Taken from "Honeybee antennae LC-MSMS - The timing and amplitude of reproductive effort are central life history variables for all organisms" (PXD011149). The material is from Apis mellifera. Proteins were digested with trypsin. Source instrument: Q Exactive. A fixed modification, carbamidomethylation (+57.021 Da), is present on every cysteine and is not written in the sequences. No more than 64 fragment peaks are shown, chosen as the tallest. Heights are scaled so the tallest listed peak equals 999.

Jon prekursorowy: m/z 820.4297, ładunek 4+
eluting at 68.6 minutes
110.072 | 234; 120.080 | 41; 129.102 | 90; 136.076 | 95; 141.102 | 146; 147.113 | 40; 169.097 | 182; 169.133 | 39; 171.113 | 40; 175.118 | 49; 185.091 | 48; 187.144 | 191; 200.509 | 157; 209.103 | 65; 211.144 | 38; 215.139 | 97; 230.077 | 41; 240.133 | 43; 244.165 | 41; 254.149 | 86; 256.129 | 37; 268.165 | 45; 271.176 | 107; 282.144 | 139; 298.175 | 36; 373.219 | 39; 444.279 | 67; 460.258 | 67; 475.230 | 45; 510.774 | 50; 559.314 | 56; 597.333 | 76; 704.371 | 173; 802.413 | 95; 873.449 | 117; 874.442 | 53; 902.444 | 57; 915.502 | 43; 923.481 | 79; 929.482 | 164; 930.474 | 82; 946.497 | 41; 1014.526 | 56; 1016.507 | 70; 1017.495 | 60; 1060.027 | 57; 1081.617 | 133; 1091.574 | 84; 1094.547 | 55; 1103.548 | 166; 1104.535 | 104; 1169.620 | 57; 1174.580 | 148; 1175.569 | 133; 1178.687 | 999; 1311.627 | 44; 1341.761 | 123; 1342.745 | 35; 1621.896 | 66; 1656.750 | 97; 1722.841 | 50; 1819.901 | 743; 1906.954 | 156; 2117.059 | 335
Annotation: [(175.118, "y1"), (373.219, "y3"), (460.258, "y4"), (704.371, "y6"), (929.482, "y8"), (1016.507, "y9"), (1103.548, "y10"), (1174.580, "y11"), (1311.627, "y12"), (1722.841, "y16"), (1819.901, "y17"), (1906.954, "y18"), (2117.059, "y20"), (1094.547, "y21++"), (169.097, "b2"), (240.133, "b3"), (1091.574, "b12"), (141.102, "a2"), (185.091, "int SP"), (187.144, "int TI-CO"), (209.103, "int AH"), (211.144, "int PL"), (215.139, "int TI"), (256.129, "int PAS"), (282.144, "int SPP"), (298.175, "int PLS"), (110.072, "imm H"), (120.080, "imm F")]
Call: APASTISAALAHAPLSPPLSNHASSPQPFSPTR
Chance of being right: 99%
PTMs: none; Error: +1.6 ppm; Intensity explained: 51%; Source protein: Titin isoform X5 (LOC410204, A0A7M7SQP1); Precursor neutral mass: 3277.690 Da